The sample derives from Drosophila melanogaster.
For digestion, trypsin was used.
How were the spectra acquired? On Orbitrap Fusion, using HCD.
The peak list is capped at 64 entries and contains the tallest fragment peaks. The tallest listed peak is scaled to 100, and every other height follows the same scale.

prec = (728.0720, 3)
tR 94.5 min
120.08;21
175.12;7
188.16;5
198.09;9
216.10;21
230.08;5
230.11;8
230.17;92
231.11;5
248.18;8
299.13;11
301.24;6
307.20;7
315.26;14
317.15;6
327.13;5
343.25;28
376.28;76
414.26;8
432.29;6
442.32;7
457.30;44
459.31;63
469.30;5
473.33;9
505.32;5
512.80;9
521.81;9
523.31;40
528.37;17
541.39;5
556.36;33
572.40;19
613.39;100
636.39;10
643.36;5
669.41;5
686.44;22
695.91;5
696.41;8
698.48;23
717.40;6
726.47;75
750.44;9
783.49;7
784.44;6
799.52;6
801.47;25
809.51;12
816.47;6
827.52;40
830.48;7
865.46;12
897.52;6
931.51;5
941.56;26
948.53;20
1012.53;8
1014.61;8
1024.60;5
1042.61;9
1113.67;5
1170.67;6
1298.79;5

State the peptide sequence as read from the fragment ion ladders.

Precursor neutral mass is 2181.194 Da (m/z 728.0720, charge state 3+).

y series (read from the C-terminus; start 19.018, water plus a proton):
y1 376.28: +357.26 = K(+229.16)
y2 523.31: +147.03 = M(+15.99)
y3 636.39: +113.08 = L/I
y4 750.44: +114.05 = N
y5 865.46: +115.02 = D
y6 1012.53: +147.07 = F
From: last y ion; to: whole peptide (MH+); difference: 1169.67 = an unread stretch

b series, read from the N-terminus, starting from a proton (1.007):
b1 343.25: +342.24 = L/I with the terminal +229.16
b2 457.30: +114.05 = N
b3 556.36: +99.06 = V
b4 613.39: +57.03 = G
b5 726.47: +113.08 = L/I
b6 827.52: +101.05 = T
b7 941.56: +114.04 = N
b8 1042.61: +101.05 = T
b9 1170.67: +128.06 = Q

We match the spectrum to (tmt)-LNVGLTNTQFDNLM(ox)K(tmt), calculated mass 2181.187 Da. These steps cannot tell L from I.

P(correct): 99%
Annotation: 120.08 = F immonium | 198.09 = internal TN-H2O | 216.10 = internal TN | 230.08 = internal DN | 230.11 = internal TQ | 230.17 = intact tag | 299.13 = internal TNT-H2O | 315.26 = a1 | 317.15 = internal TNT | 343.25 = b1 | 376.28 = y1 | 457.30 = b2 | 459.31 = y2-CH4SO | 523.31 = y2 | 528.37 = a3 | 556.36 = b3 | 572.40 = y3-CH4SO | 613.39 = b4 | 636.39 = y3 | 686.44 = y4-CH4SO | 698.48 = a5 | 726.47 = b5 | 750.44 = y4 | 799.52 = a6 | 801.47 = y5-CH4SO | 809.51 = b6-H2O | 827.52 = b6 | 865.46 = y5 | 941.56 = b7 | 948.53 = y6-CH4SO | 1012.53 = y6 | 1014.61 = a8 | 1024.60 = b8-H2O | 1042.61 = b8 | 1170.67 = b9